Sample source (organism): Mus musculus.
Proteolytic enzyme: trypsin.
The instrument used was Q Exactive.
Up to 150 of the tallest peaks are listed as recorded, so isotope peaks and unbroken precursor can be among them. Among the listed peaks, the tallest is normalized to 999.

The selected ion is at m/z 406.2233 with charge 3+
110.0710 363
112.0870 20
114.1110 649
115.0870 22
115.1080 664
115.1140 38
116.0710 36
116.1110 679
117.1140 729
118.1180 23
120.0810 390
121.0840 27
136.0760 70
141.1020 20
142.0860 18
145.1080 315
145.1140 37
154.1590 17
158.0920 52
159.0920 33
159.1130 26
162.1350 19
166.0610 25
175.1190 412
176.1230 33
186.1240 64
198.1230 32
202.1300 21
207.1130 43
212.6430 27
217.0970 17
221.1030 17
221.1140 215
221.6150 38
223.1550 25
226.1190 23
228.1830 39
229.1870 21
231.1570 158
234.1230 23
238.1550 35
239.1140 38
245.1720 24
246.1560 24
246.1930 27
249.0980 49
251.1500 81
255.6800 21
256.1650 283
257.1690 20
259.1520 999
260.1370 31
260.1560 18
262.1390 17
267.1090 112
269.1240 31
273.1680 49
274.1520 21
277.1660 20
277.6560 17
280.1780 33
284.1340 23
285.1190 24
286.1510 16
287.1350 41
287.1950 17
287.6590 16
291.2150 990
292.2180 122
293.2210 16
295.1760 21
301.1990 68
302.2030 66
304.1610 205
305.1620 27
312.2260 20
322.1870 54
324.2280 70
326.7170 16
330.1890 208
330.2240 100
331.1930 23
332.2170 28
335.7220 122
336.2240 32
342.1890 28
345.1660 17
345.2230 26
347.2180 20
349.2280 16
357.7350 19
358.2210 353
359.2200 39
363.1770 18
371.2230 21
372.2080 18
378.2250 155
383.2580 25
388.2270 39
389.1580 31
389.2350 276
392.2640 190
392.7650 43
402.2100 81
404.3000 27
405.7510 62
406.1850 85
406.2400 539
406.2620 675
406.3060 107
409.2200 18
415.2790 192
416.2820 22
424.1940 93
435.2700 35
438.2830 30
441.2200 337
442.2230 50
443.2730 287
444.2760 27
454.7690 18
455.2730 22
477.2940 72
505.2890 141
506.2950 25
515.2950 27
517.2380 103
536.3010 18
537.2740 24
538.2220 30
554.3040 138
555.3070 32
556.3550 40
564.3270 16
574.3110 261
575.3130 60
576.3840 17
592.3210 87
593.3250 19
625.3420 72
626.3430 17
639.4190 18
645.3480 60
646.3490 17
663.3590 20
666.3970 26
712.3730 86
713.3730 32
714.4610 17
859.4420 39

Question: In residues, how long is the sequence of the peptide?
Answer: It contains 9 residues.

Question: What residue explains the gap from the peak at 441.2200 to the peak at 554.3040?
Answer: A difference of 113.0840 is observed; it matches leucine or isoleucine (L/I), residue mass 113.0841.

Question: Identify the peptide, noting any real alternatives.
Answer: (itraq4)-NVFSALHER (99%)

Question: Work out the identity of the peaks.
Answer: 110.0710: imm H, 112.0870: imm R-NH3, 114.1110: reporter ion, 115.1080: reporter ion, 115.1140: reporter ion, 116.1110: reporter ion, 117.1140: reporter ion, 118.1180: reporter ion M+1, 120.0810: imm F, 121.0840: imm F M+1, 145.1080: intact tag, 158.0920: y1-NH3, 175.1190: y1, 176.1230: y1 M+1, 221.1140: y3++, 221.6150: y3++ M+1, 223.1550: internal LH-CO, 231.1570: a1, 239.1140: internal HE-CO, 249.0980: internal HE-H2O, 251.1500: internal LH, 259.1520: b1, 260.1560: b1 M+1, 267.1090: internal HE, 277.6560: y4++, 286.1510: y2-H2O, 287.1350: y2-NH3, 304.1610: y2, 305.1620: y2 M+1, 322.1870: internal ALH, 330.2240: a2, 358.2210: b2, 409.2200: internal SALH, 424.1940: y3-NH3, 441.2200: y3, 442.2230: y3 M+1, 477.2940: a3, 505.2890: b3, 506.2950: b3 M+1, 537.2740: y4-NH3, 554.3040: y4, 555.3070: y4 M+1, 564.3270: a4, 574.3110: b4-H2O, 575.3130: b4-H2O M+1, 592.3210: b4, 593.3250: b4 M+1, 625.3420: y5, 626.3430: y5 M+1, 645.3480: b5-H2O, 646.3490: b5-H2O M+1, 663.3590: b5, 712.3730: y6, 713.3730: y6 M+1, 859.4420: y7